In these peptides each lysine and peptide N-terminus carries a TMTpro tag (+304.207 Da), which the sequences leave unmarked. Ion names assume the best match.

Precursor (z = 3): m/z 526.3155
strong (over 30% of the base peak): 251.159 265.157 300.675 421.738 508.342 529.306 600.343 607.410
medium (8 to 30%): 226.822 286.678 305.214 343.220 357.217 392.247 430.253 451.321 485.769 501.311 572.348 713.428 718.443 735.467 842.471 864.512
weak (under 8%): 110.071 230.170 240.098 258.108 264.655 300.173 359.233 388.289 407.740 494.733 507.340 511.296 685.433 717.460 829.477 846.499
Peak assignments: 451.321 y1, 508.342 y2, 607.410 y3, 735.467 y4, 864.512 y5, 392.247 b1, 529.306 b2, 265.157 b2++, 600.343 b3, 300.675 b3++, 713.428 b4, 357.217 b4++, 842.471 b5, 421.738 b5++, 485.769 b6++, 717.460 y4-H2O, 718.443 y4-NH3, 846.499 y5-H2O, 511.296 b2-H2O, 501.311 a2, 572.348 a3, 685.433 a4, 240.098 int(EQ-H2O), 258.108 int(EQ), 110.071 Imm-H, 305.214 tag ion
Suggested sequence: SHAIEQVGK (confident, 99%)
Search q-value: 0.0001
Neutral mass: 1575.925 Da
Stretches of unproven order: none

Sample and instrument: Digested with trypsin. The experiment used Orbitrap Fusion Lumos as its mass spectrometer.